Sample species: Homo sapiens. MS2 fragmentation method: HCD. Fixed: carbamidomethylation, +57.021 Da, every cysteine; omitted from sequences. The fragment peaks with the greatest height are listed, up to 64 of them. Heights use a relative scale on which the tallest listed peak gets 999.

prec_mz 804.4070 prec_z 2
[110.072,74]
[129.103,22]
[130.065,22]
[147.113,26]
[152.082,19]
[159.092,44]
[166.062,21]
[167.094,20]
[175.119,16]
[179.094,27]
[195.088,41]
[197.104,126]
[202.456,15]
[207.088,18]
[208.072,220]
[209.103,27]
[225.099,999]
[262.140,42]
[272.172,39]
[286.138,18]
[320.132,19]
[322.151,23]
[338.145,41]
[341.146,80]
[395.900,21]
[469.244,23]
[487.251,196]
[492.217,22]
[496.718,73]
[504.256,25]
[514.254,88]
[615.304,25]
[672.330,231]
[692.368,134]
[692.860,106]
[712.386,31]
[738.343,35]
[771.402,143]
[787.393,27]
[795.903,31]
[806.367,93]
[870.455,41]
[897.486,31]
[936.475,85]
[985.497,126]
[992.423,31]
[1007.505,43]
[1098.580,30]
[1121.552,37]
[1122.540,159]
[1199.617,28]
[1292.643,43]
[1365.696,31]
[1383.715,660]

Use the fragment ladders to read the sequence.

From precursor m/z 804.4070 and charge 2+, the neutral mass comes to 1606.799 Da.

For the y series, read from the C-terminus and start from water plus a proton (19.018):
y1 147.113: +128.095 = K
y2 262.140: +115.027 = D
y4 487.251: +225.111 = a gap, perhaps P + Q
y? 615.304: +128.053 = a gap, perhaps Q, or A + G
y? 672.330: +57.026 = G
y? 771.402: +99.072 = V
y? 985.497: +214.095 = a gap, perhaps D + V
y? 1098.580: +113.083 = L/I
y? 1199.617: +101.037 = T
y? 1383.715: +184.098 = a gap, perhaps P + S
Interval from the last y ion to the full peptide (MH+): 224.09 = a gap, perhaps H + S

The b-ion series, read from the N-terminus, with a start of 1.007 (one proton):
b2 225.099: +224.092 = a gap, perhaps H + S
b3 322.151: +97.052 = P
b? 738.343: +416.192 = an unresolved gap
b? 936.475: +198.132 = a gap consistent with V + V
b? 1121.552: +185.077 = a gap, perhaps A + N, or G + Q

Across the two ladders, b 322.151 to the complement of y 1199.617: 87.05 = S
Across the two ladders, b 738.343 to the complement of y 985.497: 115.03 = D
Across the two ladders, b 738.343 to the complement of y 771.402: 99.07 = V

What the steps support is <gap 224.092>PSTLDVVG<gap 128.053><gap 225.111>DK; they leave the rest open. I and L are not distinguished.

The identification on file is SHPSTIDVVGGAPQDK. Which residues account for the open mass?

224.092: SH, 224.091 by calculation
128.053: GA, 128.059 by calculation
225.111: PQ, 225.111 by calculation
The peptide's calculated mass is 1606.795 Da.

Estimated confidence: high, 99%
Fragment annotation:
147.113 y_1 +K
262.140 y_2 +D
487.251 y_4 +PQ
615.304 y_6 +GA
672.330 y_7 +G
771.402 y_8 +V
985.497 y_10 +DV
1098.580 y_11 +I
1199.617 y_12 +T
1383.715 y_14 +PS
692.368 y_14²⁺
225.099 b_2 +SH
322.151 b_3 +P
738.343 b_7
936.475 b_9 +VV
1121.552 b_12 +GGA
129.103 y_1-H2O
469.244 y_4-H2O
1365.696 y_14-H2O
207.088 b_2-H2O
492.217 b_5-H2O
197.104 a_2
286.138 PST internal
341.146 PQD internal
514.254 PSTID internal
110.072 imm H